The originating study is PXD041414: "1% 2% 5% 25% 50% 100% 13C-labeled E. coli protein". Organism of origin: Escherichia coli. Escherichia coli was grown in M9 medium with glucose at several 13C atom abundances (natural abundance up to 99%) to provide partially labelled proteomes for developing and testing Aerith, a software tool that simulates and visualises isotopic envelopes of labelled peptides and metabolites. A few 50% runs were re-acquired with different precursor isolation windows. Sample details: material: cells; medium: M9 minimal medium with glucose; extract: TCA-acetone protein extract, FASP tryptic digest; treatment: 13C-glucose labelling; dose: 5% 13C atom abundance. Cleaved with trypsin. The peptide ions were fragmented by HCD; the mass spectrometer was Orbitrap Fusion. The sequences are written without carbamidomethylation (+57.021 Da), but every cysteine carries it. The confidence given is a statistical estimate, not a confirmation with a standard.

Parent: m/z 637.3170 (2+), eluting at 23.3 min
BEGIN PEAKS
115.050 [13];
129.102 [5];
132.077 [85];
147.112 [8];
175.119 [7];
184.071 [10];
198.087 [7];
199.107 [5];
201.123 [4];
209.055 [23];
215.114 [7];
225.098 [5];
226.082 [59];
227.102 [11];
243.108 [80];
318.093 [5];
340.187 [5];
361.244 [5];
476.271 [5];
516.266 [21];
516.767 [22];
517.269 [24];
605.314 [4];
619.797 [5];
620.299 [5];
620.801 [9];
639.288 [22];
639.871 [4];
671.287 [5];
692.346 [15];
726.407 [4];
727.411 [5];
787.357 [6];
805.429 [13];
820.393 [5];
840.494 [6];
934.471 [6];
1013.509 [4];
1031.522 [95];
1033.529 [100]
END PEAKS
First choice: NQPELSEDTIK - almost certain
Chemical formula: C53H88N14O22 | Theoretical neutral mass: 1272.6198 Da | Mass error: -0.2 ppm | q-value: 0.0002 | Measured neutral mass: 1272.619 Da | Order taken from the database: N1-Q2, T9-I10
Marked peaks: y1-H2O (129.102) | y1 (147.112) | internal PE-CO (199.107) | internal LS (201.123) | a2 (215.114) | b2-H2O (225.098) | b2-NH3 (226.082) | internal PE (227.102) | b2 (243.108) | internal PEL (340.187) | y3 (361.244) | y4 (476.271) | y9^2+ (516.266) | y9^2+ isotope (516.767) | y9^2+ 2nd isotope (517.269) | y5 (605.314) | internal PELSED (671.287) | y6 (692.346) | y7 (805.429) | y8 (934.471) | y9-H2O (1013.509) | y9 (1031.522)